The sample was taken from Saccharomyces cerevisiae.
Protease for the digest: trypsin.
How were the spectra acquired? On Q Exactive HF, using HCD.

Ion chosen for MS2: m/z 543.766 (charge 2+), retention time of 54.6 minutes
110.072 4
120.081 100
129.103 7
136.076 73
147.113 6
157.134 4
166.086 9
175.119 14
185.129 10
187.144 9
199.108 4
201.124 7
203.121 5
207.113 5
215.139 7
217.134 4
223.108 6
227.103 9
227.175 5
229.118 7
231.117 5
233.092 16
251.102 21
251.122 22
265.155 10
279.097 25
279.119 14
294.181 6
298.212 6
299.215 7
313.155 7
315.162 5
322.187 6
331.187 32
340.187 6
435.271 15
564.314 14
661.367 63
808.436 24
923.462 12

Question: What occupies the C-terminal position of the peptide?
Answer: Arginine, symbol R.

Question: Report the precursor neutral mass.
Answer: The neutral mass is 1085.517 Da, from (m/z − 1.00728) × 2.

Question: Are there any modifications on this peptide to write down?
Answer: No reportable modification.

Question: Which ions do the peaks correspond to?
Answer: y1 +R 175.119; y2 +F 322.187; y3 +L 435.271; y4 +E 564.314; y5 +P 661.367; y5(2+) 331.187; y6 +F 808.436; y7 +D 923.462; b2 +YD 279.097; a2 251.102; internal PE-CO 199.108; internal PE 227.103; internal PEL 340.187; imm F 120.081; imm Y 136.076

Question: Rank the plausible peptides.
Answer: YDFPELFR
Estimated probability: 99%
Next best: n/a

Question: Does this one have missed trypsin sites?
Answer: Count: 0.

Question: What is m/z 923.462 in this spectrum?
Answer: mz=923.462; ion=y7; description=the last 7 residues (DFPELFR), charge 1+